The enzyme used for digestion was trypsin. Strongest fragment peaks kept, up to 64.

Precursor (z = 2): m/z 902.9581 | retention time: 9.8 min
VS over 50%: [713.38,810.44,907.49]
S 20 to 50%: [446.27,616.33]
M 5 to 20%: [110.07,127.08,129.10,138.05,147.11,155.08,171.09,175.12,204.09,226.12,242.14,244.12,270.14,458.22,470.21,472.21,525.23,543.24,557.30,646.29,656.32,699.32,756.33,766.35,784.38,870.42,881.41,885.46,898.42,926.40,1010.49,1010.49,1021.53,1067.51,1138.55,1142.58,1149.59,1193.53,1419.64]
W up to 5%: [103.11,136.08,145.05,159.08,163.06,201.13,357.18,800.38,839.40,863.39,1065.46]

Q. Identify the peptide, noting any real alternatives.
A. APTASDLQNPPPPPSSTK
Chance of being right: 98%
Not ruled out: -

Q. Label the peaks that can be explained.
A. 147.11 is y1, 270.14 is b3, 357.18 is int DLQ, 472.21 is int PTASD, 525.23 is b6-H2O, 543.24 is b6, 616.33 is y6, 656.32 is b7, 713.38 is y7, 784.38 is b8, 810.44 is y8, 881.41 is b9-NH3, 898.42 is b9, 907.49 is y9, 1021.53 is y10, 1149.59 is y11

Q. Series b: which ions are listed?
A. b3, b6, b7, b8 and b9.

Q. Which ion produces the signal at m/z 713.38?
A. The ion at m/z 713.38 is y7, corresponding to the last 7 residues (PPPSSTK), charge 1+.